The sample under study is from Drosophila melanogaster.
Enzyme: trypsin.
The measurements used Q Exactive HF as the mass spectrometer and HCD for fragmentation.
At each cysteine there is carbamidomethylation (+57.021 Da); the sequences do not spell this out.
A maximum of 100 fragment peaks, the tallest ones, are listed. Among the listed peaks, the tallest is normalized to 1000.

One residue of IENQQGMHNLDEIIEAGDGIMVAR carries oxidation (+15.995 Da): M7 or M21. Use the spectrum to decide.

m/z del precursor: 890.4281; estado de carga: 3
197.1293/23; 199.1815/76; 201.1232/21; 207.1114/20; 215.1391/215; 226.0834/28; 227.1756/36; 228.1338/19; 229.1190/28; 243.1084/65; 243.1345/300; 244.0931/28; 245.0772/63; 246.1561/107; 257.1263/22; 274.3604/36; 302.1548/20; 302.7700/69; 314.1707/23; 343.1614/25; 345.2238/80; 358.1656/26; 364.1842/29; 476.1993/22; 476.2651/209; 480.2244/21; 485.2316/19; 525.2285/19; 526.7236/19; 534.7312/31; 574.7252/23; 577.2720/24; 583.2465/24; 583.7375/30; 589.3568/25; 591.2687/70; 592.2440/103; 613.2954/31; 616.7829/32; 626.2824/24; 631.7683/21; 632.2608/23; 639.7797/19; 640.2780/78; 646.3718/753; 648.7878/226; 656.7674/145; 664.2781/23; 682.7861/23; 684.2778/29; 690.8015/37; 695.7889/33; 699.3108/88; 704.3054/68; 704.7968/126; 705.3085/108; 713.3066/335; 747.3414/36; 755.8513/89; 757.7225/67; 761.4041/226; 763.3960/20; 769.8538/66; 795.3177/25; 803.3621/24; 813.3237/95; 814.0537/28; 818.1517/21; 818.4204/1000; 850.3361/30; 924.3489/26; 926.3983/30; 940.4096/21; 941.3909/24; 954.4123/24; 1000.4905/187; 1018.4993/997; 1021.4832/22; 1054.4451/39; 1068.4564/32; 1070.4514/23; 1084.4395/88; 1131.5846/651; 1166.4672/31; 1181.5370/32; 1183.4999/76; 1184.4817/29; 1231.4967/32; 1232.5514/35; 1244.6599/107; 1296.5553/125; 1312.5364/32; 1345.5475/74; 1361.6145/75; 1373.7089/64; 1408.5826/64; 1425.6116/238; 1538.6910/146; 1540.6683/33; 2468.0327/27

Placement on M7 fits y6 at 646.3718, y8 at 818.4204 and y10 at 1018.4993; placement on M21 does not. Localized to M7: IENQQGM[+15.9949]HNLDEIIEAGDGIMVAR.

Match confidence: firm
Assigned peaks:
* 199.18 = int II-CO
* 201.12 = int LD-CO
* 215.14 = a2
* 226.08 = int EN-H2O
* 227.18 = int II
* 228.13 = int NL
* 229.12 = int LD
* 243.11 = int NQ
* 243.13 = b2
* 244.09 = int EN
* 245.08 = int DE
* 246.16 = y2
* 257.13 = int QQ
* 302.15 = int GIM
* 314.17 = int IEA
* 343.16 = int NLD
* 345.22 = y3
* 476.27 = y4
* 480.22 = int HNLD
* 485.23 = b4
* 534.73 = b9++
* 589.36 = y5
* 591.27 = b10++
* 613.30 = b5
* 639.78 = b11-H2O++
* 640.28 = b11-NH3++
* 646.37 = y6
* 648.79 = b11++
* 704.31 = b12-H2O++
* 704.80 = b12-NH3++
* 713.31 = b12++
* 761.40 = y7
* 769.85 = b13++
* 818.42 = y8
* 954.41 = b8
* 1000.49 = y18++
* 1018.50 = y10
* 1068.46 = b9
* 1131.58 = y11
* 1181.54 = b10
* 1244.66 = y12
* 1296.56 = b11
* 1361.61 = b12-CH4SO
* 1373.71 = y13
* 1408.58 = b12-NH3
* 1425.61 = b12
* 1538.69 = b13